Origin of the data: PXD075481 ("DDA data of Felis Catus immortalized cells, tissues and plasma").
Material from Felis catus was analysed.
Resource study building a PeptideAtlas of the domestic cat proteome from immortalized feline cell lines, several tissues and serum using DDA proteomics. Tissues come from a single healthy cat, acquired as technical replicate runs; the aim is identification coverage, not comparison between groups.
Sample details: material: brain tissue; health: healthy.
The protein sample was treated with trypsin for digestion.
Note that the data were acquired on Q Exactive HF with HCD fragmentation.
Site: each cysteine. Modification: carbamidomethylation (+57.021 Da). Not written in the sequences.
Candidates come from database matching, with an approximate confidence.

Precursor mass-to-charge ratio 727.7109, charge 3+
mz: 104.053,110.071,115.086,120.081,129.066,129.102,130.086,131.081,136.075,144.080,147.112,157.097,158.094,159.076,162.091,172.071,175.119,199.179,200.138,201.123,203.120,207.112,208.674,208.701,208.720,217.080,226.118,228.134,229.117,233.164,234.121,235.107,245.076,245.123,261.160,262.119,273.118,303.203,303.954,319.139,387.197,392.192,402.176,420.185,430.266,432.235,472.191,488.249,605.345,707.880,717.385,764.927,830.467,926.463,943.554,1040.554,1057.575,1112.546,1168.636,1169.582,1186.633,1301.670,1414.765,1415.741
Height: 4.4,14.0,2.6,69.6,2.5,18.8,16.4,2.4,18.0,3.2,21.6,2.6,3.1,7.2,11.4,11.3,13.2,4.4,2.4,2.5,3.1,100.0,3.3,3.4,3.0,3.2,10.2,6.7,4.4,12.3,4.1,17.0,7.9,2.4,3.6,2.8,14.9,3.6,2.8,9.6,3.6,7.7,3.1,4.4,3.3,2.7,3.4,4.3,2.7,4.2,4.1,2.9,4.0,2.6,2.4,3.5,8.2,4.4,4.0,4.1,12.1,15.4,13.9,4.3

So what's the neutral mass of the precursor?
2180.111 Da = 3 × (m/z − 1.00728).

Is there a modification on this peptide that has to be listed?
No.

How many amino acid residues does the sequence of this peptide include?
19 residues long.

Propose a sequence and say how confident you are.
  SFTGNFIIDENILREEGVK	99%

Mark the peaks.
147.112 y1+ | 303.203 y3+ | 717.385 y6+ | 830.467 y7+ | 943.554 y8+ | 1186.633 y10+ | 1301.670 y11+ | 1414.765 y12+ | 707.880 y12++ | 235.107 b2+ | 129.102 y1-H2O+ | 130.086 y1-NH3+ | 1040.554 y9-NH3+ | 1168.636 y10-H2O+ | 207.112 a2+ | 131.081 int. TG-CO | 157.097 int. GV | 159.076 int. TG | 172.071 int. GN | 200.138 int. NI-CO | 201.123 int. ID-CO | 217.080 int. DE-CO | 228.134 int. NI | 229.117 int. ID | 233.164 int. FI-CO | 234.121 int. NF-CO | 245.076 int. DE | 261.160 int. FI | 262.119 int. NF | 273.118 int. TGN | 319.139 int. GNF | 420.185 int. FTGN | 120.081 Imm-F

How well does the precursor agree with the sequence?
The calculated m/z is 727.7111, so the error is -0.2 ppm.

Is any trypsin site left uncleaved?
1, on the C-terminal side of R14.

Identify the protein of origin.
Hydroxysteroid dehydrogenase-like protein 2 (HSDL2, A0ABI7WWQ2), residues 239 to 257.

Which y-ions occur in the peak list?
y1, y3, y6, y7, y8, y10, y11 and y12.